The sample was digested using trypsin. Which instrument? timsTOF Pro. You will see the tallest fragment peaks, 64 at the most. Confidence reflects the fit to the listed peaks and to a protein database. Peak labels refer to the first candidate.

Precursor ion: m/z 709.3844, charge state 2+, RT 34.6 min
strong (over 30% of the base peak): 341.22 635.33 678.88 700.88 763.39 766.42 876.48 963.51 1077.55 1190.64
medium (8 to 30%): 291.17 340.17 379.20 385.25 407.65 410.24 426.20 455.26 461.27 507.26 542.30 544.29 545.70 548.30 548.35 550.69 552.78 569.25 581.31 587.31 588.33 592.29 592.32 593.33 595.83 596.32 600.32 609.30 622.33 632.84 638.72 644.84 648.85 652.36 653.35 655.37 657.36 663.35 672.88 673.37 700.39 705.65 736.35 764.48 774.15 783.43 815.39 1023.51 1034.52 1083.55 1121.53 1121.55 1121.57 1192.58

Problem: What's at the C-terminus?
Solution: Lysine, written K.

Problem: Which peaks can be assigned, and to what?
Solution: 461.27 y(5); 548.30 y(6); 635.33 y(7); 763.39 y(8); 876.48 y(9); 963.51 y(10); 1077.55 y(11); 1190.64 y(12); 652.36 y(13)^2; 341.22 b(3); 455.26 b(4); 542.30 b(5); 655.37 b(6); 783.43 b(7); 587.31 y(12)-NH3^2; 766.42 b(7)-NH3; 700.88 parent-NH3^2

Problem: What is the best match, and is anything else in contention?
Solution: NLLNSLQSSGIGSK, high, 99%

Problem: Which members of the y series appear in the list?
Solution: y5, y6, y7, y8, y9, y10, y11, y12 and y13.